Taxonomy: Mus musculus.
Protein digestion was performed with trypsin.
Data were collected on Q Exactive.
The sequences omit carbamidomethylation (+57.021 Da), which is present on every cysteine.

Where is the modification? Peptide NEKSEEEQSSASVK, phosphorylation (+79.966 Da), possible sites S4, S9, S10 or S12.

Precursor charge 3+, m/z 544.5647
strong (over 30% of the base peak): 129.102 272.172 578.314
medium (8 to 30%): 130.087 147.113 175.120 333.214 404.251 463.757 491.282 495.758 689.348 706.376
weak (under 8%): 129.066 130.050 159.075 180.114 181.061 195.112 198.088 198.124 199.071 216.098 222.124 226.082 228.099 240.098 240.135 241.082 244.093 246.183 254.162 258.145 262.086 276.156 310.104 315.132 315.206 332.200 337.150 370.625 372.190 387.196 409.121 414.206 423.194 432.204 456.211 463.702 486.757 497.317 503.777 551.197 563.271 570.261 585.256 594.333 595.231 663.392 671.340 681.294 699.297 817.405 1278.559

Fits S4, not S9: y6 at 578.314 and y7 at 706.376. Putting the modification on S4 matches y5 at 491.282, y6 at 578.314 and y7 at 706.376; putting it on S10 does not. Compatible with y5 at 491.282, y6 at 578.314 and y7 at 706.376: S4. Not compatible: S12. The location is S4: NEKS[Phospho]EEEQSSASVK.

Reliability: secure
Fragment annotation: y1 = 147.113 | y2 = 246.183 | y3 = 333.214 | y4 = 404.251 | y5 = 491.282 | y6 = 578.314 | y7 = 706.376 | b2 = 244.093 | b3 = 372.190 | y1-H2O = 129.102 | y1-NH3 = 130.087 | y3-H2O = 315.206 | y7-NH3 = 689.348 | y8-H2O = 817.405 | b2-H2O = 226.082 | b5-H3PO4 = 570.261 | b6-H3PO4 = 699.297 | a2 = 216.098 | internal-ASV-H2O = 240.135 | internal-ASV = 258.145